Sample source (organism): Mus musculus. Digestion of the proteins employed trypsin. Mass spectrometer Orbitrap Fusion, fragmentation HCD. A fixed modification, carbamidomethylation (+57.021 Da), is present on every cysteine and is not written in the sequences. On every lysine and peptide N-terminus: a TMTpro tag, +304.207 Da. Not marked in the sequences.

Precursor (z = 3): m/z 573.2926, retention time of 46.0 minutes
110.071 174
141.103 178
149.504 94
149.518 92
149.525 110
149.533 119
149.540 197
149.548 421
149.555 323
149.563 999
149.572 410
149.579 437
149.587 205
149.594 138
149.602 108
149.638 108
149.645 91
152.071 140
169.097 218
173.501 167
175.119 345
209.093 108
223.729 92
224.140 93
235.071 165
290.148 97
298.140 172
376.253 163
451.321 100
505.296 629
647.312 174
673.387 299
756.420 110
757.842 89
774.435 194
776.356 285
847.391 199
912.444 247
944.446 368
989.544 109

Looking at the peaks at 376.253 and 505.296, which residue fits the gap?
Measured gap 129.043 versus residue mass 129.043: a match to glutamate (E).

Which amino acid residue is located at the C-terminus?
It is arginine (R).

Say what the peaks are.
y1 = 175.119; y2 = 290.148; y6 = 647.312; y7 = 776.356; y8 = 847.391; y9 = 944.446; b1 = 376.253; b2 = 505.296; b4 = 673.387; b5 = 774.435; b5-18 = 756.420; internal-EPA = 298.140

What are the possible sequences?
  AEPATPAEAAQSDR (0.99)

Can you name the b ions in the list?
b1, b2, b4 and b5.

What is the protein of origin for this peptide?
Myb-binding protein 1A (Mybbp1a, Q7TPV4), residues 10 to 23.